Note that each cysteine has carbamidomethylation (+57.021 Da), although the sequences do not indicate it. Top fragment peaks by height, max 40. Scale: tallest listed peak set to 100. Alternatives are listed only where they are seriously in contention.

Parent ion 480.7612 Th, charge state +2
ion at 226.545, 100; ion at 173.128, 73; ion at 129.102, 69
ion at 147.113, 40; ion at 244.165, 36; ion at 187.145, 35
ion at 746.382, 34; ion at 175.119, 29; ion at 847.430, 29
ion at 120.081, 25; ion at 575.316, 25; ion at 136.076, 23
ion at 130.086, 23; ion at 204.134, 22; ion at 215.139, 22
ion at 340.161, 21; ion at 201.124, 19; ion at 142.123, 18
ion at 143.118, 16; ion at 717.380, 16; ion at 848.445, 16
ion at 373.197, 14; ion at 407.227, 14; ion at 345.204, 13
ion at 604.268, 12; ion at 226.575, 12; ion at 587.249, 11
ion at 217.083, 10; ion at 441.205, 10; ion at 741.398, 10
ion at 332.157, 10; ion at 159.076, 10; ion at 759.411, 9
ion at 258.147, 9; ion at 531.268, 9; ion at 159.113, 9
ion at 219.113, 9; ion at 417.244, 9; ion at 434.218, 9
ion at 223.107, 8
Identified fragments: 147.113 [y1] | 244.165 [y2] | 407.227 [y3] | 575.316 [y5] | 746.382 [y7] | 847.430 [y8] | 215.139 [b2] | 129.102 [y1-H2O] | 130.086 [y1-NH3] | 187.145 [a2] | 332.157 [PAY internal] | 340.161 [GNPA internal] | 136.076 [immonium Y]
Putative peptide: ITGNPAYPK
How sure: high, 99%
Molecular formula: C44H69N11O13 | Calculated monoisotopic mass: 959.5076 Da | Precursor error: +0.2 ppm | Intensity explained: 43% | Observed mass: 959.508 Da | Order not fixed by the main ion series: G3-N4, P5-A6

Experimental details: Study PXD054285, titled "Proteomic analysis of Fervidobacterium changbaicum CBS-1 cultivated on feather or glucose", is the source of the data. Organism: Fervidobacterium changbaicum. Conditions of this sample: strain: CBS-1; genome: CP026721. The proteins underwent trypsin digestion. The experiment used Orbitrap Exploris 480 as its mass spectrometer.